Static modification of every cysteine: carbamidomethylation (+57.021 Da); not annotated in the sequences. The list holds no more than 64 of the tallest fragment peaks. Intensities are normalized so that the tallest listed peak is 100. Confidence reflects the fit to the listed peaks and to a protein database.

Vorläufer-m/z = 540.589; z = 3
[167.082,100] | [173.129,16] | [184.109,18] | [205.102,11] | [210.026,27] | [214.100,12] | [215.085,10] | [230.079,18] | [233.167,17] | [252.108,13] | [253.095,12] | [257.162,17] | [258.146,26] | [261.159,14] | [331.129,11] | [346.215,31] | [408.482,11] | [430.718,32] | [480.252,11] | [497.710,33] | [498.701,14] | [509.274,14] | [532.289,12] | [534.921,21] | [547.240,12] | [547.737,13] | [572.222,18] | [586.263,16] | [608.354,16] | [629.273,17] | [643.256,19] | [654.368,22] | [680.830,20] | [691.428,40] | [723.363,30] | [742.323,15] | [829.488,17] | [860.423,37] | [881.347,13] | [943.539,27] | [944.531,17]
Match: QMTNDAVHDVYAQK
Match probability: 0.90
Mods: none
Chemical formula: C68H106N20O24S
Share of listed intensity explained: 46%
Neutral mass: 1618.745 Da
Residues whose order the peaks leave open: Q1-M2, T3-A6, D9-V10, A12-K14
Annotation:
mz,ion
230.079,internal ND
253.095,internal HD
257.162,y2-H2O
258.146,y2-NH3
346.215,y3
430.718,y7++
480.252,y8++
497.710,b9-H2O++
509.274,y4
534.921,prec-NH3+++
547.240,b10-H2O++
547.737,b10-NH3++
572.222,b5-H2O
629.273,b11-NH3++
643.256,b6-H2O
680.830,y12++
723.363,y6
742.323,b7-H2O
860.423,y7

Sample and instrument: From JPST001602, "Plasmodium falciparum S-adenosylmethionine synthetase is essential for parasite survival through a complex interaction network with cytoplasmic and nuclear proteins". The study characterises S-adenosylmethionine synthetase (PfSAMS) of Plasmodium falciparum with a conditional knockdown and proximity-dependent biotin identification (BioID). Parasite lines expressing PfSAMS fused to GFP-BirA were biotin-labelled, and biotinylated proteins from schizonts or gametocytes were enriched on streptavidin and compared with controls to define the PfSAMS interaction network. Sample conditions: organism: Plasmodium falciparum; strain: NF54; extract: streptavidin pull-down of biotinylated proteins; method: nanoLC-MS/MS Orbitrap Exploris 480 DDA positive mode. The protein sample was treated with trypsin for digestion. Fragmentation used: HCD.